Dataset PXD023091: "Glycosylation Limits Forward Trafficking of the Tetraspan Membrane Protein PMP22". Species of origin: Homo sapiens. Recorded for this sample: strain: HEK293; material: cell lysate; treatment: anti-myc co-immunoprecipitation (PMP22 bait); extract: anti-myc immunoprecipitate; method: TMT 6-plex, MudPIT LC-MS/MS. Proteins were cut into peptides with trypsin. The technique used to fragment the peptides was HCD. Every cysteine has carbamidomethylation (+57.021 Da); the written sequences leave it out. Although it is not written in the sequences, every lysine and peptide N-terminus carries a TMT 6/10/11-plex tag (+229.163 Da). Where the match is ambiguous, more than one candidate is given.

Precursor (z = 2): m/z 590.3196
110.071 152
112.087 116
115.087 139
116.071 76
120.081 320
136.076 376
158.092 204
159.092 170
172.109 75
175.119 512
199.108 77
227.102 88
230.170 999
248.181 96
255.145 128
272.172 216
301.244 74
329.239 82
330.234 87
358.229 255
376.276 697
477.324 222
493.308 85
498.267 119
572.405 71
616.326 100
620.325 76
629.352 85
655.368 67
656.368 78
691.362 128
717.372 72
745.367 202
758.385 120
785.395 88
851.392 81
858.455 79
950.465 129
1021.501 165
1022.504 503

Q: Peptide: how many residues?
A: It has 8 residues.

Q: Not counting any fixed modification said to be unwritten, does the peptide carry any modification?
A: None to report.

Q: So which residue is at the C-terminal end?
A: R, that is, arginine.

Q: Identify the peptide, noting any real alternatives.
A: SQGNELFR
Posterior probability: 0.98

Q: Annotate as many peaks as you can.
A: 112.087 is imm(R-NH3) | 120.081 is imm(F) | 158.092 is y1-NH3 | 175.119 is y1 | 230.170 is whole tag | 616.326 is b4 | 717.372 is y6-H2O | 745.367 is b5 | 858.455 is b6

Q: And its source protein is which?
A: Sperm-associated antigen 1 (SPAG1, Q07617), residues 450 to 457.

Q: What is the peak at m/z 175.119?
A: At m/z 175.119 the ion is y1, which denotes the last residue (R), charge 1+.